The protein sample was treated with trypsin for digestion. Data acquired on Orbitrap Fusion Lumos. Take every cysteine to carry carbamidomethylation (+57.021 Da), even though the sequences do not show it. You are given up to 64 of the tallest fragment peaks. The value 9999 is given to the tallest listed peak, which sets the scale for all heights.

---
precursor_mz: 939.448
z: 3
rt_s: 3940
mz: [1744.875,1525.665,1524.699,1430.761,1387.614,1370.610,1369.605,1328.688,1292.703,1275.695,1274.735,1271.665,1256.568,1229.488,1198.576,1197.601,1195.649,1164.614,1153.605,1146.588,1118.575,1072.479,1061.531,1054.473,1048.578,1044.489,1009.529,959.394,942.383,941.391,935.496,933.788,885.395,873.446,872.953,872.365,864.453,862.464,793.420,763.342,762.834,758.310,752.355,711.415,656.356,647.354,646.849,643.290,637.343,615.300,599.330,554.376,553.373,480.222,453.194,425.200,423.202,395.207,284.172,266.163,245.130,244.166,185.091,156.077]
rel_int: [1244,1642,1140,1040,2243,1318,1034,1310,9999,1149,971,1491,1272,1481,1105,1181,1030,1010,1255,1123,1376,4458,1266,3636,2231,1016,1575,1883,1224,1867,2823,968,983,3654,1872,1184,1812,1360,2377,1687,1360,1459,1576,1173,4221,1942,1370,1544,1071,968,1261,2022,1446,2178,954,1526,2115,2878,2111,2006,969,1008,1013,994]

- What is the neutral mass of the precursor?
  2815.322 Da, i.e. (m/z − 1.00728) × 3.

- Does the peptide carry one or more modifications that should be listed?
  No.

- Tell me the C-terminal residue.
  Lysine, written K.

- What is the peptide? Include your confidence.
  1) LGDHGYDNSLPSMHPFLAAHGPAFHK [0.99]

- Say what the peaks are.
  {"internal PF": 245.130, "y2-H2O": 266.163, "y2": 284.172, "a4": 395.207, "b4": 423.202, "internal PSMH": 453.194, "b5": 480.222, "y5": 599.330, "b6": 643.290, "y12(2+)": 646.849, "y12(2+) M+1": 647.354, "y6": 656.356, "b7": 758.310, "b14(2+)": 762.834, "b14(2+) M+1": 763.342, "y7": 793.420, "y8": 864.453, "b8": 872.365, "y16(2+)": 872.953, "precursor-NH3(3+)": 933.788, "y9": 935.496, "b9-H2O": 941.391, "b9-NH3": 942.383, "b9": 959.394, "a10": 1044.489, "y10": 1048.578, "b10-H2O": 1054.473, "b10": 1072.479, "y11": 1195.649, "y22(2+)": 1197.601, "b12": 1256.568, "y12-NH3": 1275.695, "y12": 1292.703, "b13-H2O": 1369.605, "b13-H2O M+1": 1370.610, "b13": 1387.614, "y16": 1744.875}

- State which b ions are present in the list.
  b4, b5, b6, b7, b8, b9, b10, b12, b13 and b14.

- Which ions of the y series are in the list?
  y2, y5, y6, y7, y8, y9, y10, y11, y12, y16 and y22.